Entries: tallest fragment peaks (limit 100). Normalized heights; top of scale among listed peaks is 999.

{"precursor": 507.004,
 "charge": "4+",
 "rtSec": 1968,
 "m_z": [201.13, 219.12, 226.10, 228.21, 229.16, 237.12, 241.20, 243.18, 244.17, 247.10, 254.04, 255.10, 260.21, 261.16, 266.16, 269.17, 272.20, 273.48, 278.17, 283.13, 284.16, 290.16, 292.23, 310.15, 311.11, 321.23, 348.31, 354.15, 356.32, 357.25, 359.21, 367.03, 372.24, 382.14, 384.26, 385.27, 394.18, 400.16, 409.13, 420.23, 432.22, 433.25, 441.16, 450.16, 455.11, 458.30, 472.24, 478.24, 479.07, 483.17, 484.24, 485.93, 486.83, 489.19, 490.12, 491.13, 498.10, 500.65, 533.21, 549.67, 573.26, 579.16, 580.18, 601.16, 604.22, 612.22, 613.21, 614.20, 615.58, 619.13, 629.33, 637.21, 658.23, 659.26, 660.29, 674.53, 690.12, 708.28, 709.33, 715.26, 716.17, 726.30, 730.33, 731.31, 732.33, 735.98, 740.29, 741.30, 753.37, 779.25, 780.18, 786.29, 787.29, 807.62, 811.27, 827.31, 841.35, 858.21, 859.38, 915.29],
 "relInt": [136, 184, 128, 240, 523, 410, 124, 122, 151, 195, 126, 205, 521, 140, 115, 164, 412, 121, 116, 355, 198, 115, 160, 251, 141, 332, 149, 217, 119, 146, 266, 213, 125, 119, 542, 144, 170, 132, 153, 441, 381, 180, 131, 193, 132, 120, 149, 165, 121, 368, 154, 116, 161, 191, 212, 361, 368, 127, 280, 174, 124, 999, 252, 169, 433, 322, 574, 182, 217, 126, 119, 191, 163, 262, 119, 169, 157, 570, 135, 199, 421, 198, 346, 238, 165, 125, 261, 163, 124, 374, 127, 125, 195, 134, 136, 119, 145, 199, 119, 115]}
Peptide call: M[+15.9949]YTGTILMHQTSVHVYK
Reliability: 60%
Runners-up: MYTGTILM[+15.9949]HQTSVHVYK (35%)
From protein: Putative aminopeptidase YhfE (yhfE, O07603)
Protein positions: 112-128
Protein's organism: Bacillus subtilis
Precursor neutral mass: 2023.987 Da
Annotated peaks (first sequence): a2+ 283.13; y2+ 310.15; y8+++ 321.23; a3+ 384.26; y3+ 409.13; y10++ 615.58; y13++ 779.25; y14++ 807.62

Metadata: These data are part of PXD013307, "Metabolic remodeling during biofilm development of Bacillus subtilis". The analysed material came from Bacillus subtilis subsp. subtilis NCIB 3610 = ATCC 6051 = DSM 10. Sample details: strain: NCIB 3610; material: pellicle biofilm cells; time: 28 h. The proteins were cleaved with trypsin. The technique used to fragment the peptides was HCD. Expect fragment mass errors of up to 0.5 m/z.